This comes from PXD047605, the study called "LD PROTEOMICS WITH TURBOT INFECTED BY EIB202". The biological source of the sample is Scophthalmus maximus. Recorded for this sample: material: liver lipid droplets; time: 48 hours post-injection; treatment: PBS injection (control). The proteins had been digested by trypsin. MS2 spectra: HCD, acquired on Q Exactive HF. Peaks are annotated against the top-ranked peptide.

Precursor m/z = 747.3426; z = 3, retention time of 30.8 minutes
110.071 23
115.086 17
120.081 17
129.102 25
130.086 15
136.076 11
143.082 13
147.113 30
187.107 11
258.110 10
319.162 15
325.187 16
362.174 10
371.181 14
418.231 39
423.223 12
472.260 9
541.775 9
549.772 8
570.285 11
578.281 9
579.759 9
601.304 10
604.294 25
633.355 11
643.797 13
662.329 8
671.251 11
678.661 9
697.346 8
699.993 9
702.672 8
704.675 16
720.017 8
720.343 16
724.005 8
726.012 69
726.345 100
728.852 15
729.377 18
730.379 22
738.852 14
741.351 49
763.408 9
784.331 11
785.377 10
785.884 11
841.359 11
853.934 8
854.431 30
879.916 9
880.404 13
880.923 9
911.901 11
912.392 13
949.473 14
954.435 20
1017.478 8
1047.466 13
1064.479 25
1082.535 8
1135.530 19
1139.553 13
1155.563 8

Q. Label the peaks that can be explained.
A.
- p-CH4SO+++ isotope, 726.345
- p-CH4SO+++, 726.012
- y7+, 741.351
- y4+, 418.231
- y8+, 854.431
- y1+, 147.113
- y1-H2O+, 129.102
- y6+, 604.294
- immonium H, 110.071
- b9+, 954.435
- a2+, 115.086
- y14-NH3++, 720.343
- y14++, 728.852
- y3+, 319.162
- y1-NH3+, 130.086
- y7++, 371.181
- y11+, 1139.553
- y12++, 643.797
- b2+, 143.082
- b20++, 1047.466
- b17++, 911.901
- b7+, 784.331
- b6+, 671.251
- b8+, 841.359
- y11++, 570.285
- b3+, 258.110
- y7-H2O++, 362.174
- y10++, 541.775
- b11++, 579.759
- y16++, 853.934
- y10+, 1082.535

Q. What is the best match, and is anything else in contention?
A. AADM[Oxidation]EHLGIM[Oxidation]GPMIHADVGDK
Assignment confidence: 98%

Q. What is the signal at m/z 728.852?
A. m/z 728.852 is y14++: the last 14 residues (GIMGPMIHADVGDK), charge 2+.

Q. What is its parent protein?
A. ferroxidase (CP, A0A8D3DZD5), residues 810 to 830 (other genes whose proteins hold it: 2).